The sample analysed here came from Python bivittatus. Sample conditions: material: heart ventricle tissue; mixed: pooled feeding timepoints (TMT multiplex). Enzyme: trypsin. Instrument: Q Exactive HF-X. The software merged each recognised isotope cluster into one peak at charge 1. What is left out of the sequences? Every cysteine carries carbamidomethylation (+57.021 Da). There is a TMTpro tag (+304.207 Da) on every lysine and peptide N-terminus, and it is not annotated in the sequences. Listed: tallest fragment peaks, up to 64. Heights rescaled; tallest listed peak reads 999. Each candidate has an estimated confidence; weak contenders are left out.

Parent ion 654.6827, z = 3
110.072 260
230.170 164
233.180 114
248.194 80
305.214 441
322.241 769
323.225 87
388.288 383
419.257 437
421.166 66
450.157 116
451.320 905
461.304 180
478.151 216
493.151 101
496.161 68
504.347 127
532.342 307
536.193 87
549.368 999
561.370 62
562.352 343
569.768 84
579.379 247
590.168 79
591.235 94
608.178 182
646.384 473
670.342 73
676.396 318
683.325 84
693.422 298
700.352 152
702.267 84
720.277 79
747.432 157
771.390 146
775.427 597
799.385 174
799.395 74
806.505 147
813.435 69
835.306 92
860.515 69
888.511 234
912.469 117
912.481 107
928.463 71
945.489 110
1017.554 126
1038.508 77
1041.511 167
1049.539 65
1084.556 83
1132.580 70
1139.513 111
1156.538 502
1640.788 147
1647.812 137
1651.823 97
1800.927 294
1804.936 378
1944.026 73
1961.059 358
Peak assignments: 451.320 y1 | 579.379 y2 | 693.422 y3 | 806.505 y4 | 945.489 y5 | 419.257 b1 | 532.342 b2 | 646.384 b3 | 775.427 b4 | 888.511 b5 | 1017.554 b6 | 1156.538 b7 | 561.370 y2-H2O | 562.352 y2-NH3 | 676.396 y3-NH3 | 928.463 y5-NH3 | 1139.513 b7-NH3 | 504.347 a2 | 747.432 a4 | 860.515 a5 | 496.161 internal ED[+23.9581]LN | 305.214 cleaved tag
Candidates:
  NINEIEDLNQK, carrying an aluminium ion in place of three protons (+23.958 Da) at an undetermined site: 90%
Protein match: Troponin I, cardiac muscle (TNNI3, A0A9F2WJI2)
Protein positions: 154-164
Taxon: Python bivittatus